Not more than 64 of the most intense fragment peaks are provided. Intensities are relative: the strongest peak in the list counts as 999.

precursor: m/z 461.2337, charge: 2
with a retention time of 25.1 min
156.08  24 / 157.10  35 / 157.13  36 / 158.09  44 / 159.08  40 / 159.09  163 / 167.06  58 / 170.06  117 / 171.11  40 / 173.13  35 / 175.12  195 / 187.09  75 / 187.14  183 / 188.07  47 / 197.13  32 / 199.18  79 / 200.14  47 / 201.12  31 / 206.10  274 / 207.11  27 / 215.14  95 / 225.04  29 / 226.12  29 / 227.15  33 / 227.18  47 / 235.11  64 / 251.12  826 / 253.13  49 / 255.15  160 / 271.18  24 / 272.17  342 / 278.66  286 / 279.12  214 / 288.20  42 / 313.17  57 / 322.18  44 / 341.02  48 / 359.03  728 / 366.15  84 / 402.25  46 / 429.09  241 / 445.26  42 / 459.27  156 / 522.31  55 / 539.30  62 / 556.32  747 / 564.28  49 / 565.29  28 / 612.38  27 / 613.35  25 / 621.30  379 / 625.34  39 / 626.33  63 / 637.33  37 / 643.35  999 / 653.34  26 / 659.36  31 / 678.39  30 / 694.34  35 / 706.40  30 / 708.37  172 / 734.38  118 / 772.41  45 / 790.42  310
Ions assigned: 175.12 = y1+ | 288.20 = y2+ | 402.25 = y3+ | 459.27 = y4+ | 556.32 = y5+ | 278.66 = y5++ | 643.35 = y6+ | 322.18 = y6++ | 790.42 = y7+ | 279.12 = b2+ | 366.15 = b3+ | 158.09 = y1-NH3+ | 271.18 = y2-NH3+ | 539.30 = y5-NH3+ | 625.34 = y6-H2O+ | 626.33 = y6-NH3+ | 313.17 = y6-H2O++ | 772.41 = y7-H2O+ | 251.12 = a2+ | 207.11 = internal FS-CO | 235.11 = internal FS
Suggested sequence: MFSPGNLR (99%)
Modifications: none; Monoisotopic mass: 920.4538 Da; Mass error: -1.1 ppm; Intensity explained: 51%; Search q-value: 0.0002; Precursor neutral mass: 920.453 Da; Order not shown by the fragments: none

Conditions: The specimen is from Nicotiana benthamiana. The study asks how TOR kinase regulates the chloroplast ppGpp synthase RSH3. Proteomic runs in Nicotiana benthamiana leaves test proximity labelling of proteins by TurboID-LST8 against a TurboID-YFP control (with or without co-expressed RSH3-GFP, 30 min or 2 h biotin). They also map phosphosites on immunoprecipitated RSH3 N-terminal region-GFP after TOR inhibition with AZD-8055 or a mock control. Agroinfiltrated leaves; biotin-labelled proteins enriched on streptavidin beads, or GFP-fusions immunoprecipitated with anti-GFP nanobody beads; on-bead or S-trap trypsin digestion; C18 nanoLC, Q Exactive Plus positive mode, top-10 DDA. The peptides result from digestion with trypsin. Precursors were fragmented using HCD.